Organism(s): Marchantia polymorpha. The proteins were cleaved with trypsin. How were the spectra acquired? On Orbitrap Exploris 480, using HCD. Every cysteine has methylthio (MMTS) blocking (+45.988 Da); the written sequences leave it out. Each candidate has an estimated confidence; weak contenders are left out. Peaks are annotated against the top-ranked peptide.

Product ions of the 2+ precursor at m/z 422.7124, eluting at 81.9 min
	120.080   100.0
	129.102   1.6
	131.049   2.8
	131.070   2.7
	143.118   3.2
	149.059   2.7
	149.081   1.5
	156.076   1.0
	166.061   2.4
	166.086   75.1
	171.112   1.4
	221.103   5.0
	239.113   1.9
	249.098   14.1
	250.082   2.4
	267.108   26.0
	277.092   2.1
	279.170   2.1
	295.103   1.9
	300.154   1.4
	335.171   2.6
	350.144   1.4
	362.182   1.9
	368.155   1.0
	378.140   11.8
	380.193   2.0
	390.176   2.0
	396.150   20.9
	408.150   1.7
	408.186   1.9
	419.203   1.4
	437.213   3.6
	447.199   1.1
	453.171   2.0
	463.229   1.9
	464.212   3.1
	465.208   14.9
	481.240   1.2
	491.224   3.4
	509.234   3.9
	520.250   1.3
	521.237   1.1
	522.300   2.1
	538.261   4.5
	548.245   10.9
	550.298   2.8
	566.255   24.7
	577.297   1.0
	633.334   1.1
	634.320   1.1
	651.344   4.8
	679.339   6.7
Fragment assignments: 120.08 F immonium, 166.09 y(1)+, 267.11 b(2)+, 566.26 b(5)+, 396.15 b(3)+, 249.10 b(2)-H2O+, 378.14 b(3)-H2O+, 548.25 b(5)-H2O+, 679.34 b(6)+, 651.34 a(6)+, 538.26 a(5)+, 509.23 b(4)+, 437.21 HELG internal, 491.22 b(4)-H2O+, 143.12 LG-CO internal, 279.17 y(2)+, 380.19 HEL internal, 239.11 a(2)+, 362.18 HEL-H2O internal, 171.11 LG internal, 300.15 ELG internal, 481.24 a(4)+, 368.16 a(3)+
Putative IDs:
* EHELGLF: 95%
PTMs: none; Elemental formula: C39H57N9O12; Calculated mass: 843.4127 Da; Share of listed intensity explained: 82%; Bond coverage: 5 of 6; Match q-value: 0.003; Neutral mass: 843.410 Da; Peptide ends: one end was not made by the enzyme; Order not shown by the fragments: E1-H2